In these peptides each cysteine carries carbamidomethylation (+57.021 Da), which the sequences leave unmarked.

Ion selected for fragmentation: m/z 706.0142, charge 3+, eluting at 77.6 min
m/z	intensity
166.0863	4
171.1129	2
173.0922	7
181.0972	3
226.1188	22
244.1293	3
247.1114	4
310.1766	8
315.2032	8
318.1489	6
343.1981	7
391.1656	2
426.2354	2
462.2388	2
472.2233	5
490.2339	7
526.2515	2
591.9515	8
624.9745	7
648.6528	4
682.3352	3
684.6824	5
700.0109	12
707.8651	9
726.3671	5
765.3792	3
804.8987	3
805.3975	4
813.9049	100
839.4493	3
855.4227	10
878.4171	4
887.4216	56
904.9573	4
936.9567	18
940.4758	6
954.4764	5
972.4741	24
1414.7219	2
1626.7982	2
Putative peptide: ATAVM[Oxidation]PDGQFKDISLSEYK (prob. 99%)
Formula: C93H146N22O32S; Mass error: +0.6 ppm; Backbone bonds with an ion: 12 of 18; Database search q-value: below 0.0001; Protein: Peroxiredoxin-1 (Prdx1, P35700); Protein positions: 17-35; Protein's organism: Mus musculus; Precursor neutral mass: 2115.021 Da
Matched peaks:
  813.90 y14 2+
  887.42 y15 2+
  972.47 y17 2+
  226.12 b3-H2O
  936.96 y16 2+
  700.01 parent-H2O 3+
  855.42 y15-CH4SO 2+
  707.87 y12 2+
  315.20 a4
  310.18 y2
  343.20 b4
  173.09 b2
  490.23 b5
  624.97 y16 3+
  318.15 AVM[Oxidation] internal
  940.48 y17-CH4SO 2+
  726.37 y6
  954.48 y8
  472.22 b5-H2O
  684.68 parent-CH4SO 3+
  648.65 y17 3+
  904.96 y16-CH4SO 2+
  805.40 y14-NH3 2+
  247.11 VM[Oxidation] internal
  878.42 y15-H2O 2+
  244.13 b3
  804.90 y14-H2O 2+
  682.34 y18 3+
  765.38 y13 2+
  839.45 y7
  426.24 b5-CH4SO
  1626.80 y14
  1414.72 y12
  526.25 y4
  171.11 AV internal
  462.24 a5

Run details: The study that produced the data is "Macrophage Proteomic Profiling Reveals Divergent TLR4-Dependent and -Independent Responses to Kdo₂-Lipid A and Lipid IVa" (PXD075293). The biological source of the sample is Mus musculus. Recorded for this sample: strain: immortalized bone-marrow-derived macrophages (iBMDM); material: cells; genotype: wild type; treatment: Pam3CSK4 priming then transfected Kdo2-lipid A (double stimulation); time: 6 h priming then 24 h transfection. The peptides come from proteins digested with trypsin. For these measurements the instrument was LTQ Orbitrap Elite and fragmentation was done by HCD.